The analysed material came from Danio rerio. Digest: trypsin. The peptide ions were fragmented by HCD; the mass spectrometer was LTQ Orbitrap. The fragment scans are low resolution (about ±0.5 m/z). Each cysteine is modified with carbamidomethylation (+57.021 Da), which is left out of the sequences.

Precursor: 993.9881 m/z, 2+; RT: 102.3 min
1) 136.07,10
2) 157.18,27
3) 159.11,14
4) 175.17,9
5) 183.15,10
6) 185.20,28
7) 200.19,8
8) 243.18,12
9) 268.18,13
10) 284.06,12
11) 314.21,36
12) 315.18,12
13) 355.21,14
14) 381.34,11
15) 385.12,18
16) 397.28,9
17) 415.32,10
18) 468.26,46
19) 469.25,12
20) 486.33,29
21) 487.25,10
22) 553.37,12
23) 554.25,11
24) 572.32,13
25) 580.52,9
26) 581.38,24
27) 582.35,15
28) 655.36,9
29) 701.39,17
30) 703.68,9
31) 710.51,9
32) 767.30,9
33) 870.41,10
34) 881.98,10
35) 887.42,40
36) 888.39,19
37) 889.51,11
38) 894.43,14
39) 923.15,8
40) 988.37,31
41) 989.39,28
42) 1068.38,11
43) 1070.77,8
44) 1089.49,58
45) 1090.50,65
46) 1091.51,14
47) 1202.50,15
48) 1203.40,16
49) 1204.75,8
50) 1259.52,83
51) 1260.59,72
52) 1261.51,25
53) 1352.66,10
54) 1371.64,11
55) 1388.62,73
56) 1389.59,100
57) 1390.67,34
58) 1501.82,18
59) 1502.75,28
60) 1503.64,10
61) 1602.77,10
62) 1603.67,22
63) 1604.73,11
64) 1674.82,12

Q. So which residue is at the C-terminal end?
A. Arginine [R].

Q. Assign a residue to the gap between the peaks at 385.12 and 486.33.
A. Observed 101.21, residue mass 101.05, matched to threonine (T).

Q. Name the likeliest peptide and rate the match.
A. ALEATIEGLTTGEEYSFR 0.99

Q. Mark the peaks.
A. 136.07 imm. Y; 157.18 a2 or y1-18; 175.17 y1; 185.20 b2; 314.21 b3; 385.12 b4; 468.26 b5-18; 469.25 b5-18 isotope; 486.33 b5; 487.25 b5 isotope; 572.32 y4; 581.38 b6-18; 701.39 y5; 710.51 b7-18; 767.30 b8-18; 870.41 y7-17 or a9; 887.42 y7; 888.39 y7 isotope; 988.37 y8; 1089.49 y9; 1202.50 y10; 1259.52 y11; 1260.59 y11 isotope; 1371.64 y12-17; 1388.62 y12; 1501.82 y13; 1602.77 y14

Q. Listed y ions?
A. y1, y4, y5, y7, y8, y9, y10, y11, y12, y13 and y14.